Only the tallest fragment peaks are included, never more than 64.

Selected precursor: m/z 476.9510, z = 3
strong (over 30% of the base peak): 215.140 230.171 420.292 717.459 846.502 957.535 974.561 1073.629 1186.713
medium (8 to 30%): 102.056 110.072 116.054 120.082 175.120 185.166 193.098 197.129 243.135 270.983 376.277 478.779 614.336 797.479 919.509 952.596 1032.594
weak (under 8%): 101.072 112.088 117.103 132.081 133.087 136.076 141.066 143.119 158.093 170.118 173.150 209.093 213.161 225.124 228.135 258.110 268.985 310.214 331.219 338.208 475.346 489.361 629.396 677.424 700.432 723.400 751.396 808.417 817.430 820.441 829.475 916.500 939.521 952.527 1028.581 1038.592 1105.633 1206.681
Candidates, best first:
1. ELLVQEANK[TMT6plex]R, probability 99%
PTMs: a TMT 6/10/11-plex tag on K9
Formula: C59[13C]4H110N17[15N]O19
Theoretical neutral mass: 1427.8299 Da
Precursor error: +0.9 ppm
Explained intensity: 58%
Backbone bonds with an ion: 6 of 9
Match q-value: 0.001
Protein match: peptidylprolyl isomerase (H16_A1514, Q0KBH5)
Residues: 66-75
Order taken from the database: E1-L2, A7-K9
Matched peaks: y6 974.561, y7 1073.629, a2 215.140, y8 1186.713, cleaved tag 230.171, y6-NH3 957.535, y5 846.502, y4 717.459, y1 175.120, int(LV-CO) 185.166, b2 243.135, a1 102.056, y6-H2O++ 478.779, y3-NH3 629.396, b2-H2O 225.124, y5-NH3 829.475, imm Q 101.072, imm R-NH3 112.088, y4-NH3 700.432, b3-H2O 338.208, int(VQ) 228.135, int(QE) 258.110, y1-NH3 158.093, int(LV) 213.161

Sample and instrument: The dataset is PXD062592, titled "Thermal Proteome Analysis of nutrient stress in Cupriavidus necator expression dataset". Species sampled: Cupriavidus necator H16. Cells lysed in urea or heated over a 30–100 °C gradient then lysed; tryptic digestion, TMT-10plex labelling for thermal profiling; nano-LC C18, 300 min gradient; Q Exactive positive mode, top-12 DDA HCD; MaxQuant search. Experimental condition: strain: H16; material: cells. Digest: trypsin. Recorded on Q Exactive. Peaks come from MaxQuant's processed lists, in which most multiply charged fragments are given as 1+.